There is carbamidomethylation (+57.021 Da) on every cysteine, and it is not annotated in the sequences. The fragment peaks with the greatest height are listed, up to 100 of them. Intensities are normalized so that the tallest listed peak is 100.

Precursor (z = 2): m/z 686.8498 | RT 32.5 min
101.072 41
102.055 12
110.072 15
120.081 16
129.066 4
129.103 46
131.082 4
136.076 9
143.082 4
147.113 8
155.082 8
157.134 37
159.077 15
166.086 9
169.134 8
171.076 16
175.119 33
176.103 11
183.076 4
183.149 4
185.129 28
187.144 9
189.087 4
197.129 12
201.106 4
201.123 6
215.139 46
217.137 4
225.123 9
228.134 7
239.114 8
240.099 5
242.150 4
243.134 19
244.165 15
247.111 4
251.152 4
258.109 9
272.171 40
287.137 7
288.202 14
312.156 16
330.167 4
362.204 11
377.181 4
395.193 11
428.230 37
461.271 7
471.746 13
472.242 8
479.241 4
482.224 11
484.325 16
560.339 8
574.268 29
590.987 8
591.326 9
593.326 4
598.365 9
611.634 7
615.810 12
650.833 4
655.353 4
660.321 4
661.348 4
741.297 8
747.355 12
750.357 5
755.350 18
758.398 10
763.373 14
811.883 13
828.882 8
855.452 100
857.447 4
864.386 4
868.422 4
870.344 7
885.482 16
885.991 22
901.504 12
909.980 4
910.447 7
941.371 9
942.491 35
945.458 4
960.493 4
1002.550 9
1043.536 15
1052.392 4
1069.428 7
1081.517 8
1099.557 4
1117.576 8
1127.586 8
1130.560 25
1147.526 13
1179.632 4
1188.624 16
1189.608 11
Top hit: ELSTSPCNPIVR (0.99)
Formula: C57H97N17O20S; Error: +2.5 ppm; Intensity explained: 32%; Cleavages seen: 8 of 11; From protein: Zinc finger protein 106 (ZNF106, Q9H2Y7); Location: 637-648; Protein's organism: Homo sapiens; Residues whose order the peaks leave open: E1-L2, P9-V11
Interpreted peaks:
ion	m/z
y7	855.452
a2	215.139
y7++	428.230
y8	942.491
y1	175.119
y10	1130.560
b2	243.134
y4	484.325
b3-H2O	312.156
y9	1043.536
y8++	471.746
a1	102.055
y6	758.398
y5	598.365
b2-H2O	225.123
b3	330.167

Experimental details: Species: Homo sapiens. The sample: strain: HEK293T; medium: DMEM with 10% fetal calf serum and 2 mM glutamine; method: Q Exactive, HCD, label-free. For digestion, trypsin was used. Fragmented by HCD.